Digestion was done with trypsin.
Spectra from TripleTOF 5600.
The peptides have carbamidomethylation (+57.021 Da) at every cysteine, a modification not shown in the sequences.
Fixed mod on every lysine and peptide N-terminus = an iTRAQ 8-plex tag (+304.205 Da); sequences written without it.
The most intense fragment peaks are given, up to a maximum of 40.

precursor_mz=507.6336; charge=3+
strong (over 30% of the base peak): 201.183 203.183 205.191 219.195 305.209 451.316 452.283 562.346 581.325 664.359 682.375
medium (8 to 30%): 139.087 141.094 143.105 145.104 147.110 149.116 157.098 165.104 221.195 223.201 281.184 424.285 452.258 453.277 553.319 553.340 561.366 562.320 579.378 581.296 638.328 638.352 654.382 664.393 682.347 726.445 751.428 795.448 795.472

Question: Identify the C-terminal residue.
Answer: That is lysine (K).

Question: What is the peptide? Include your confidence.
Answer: {"FETLFQK": "high, 99%"}

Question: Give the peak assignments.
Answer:
451.316,y1
581.325,b2
664.359,b3-H2O
682.375,b3
452.283,b1
562.346,y2-NH3
424.285,a1
795.448,b4
579.378,y2
726.445,y3
654.382,a3
561.366,y2-H2O

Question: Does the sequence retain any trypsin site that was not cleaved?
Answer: Count: 0.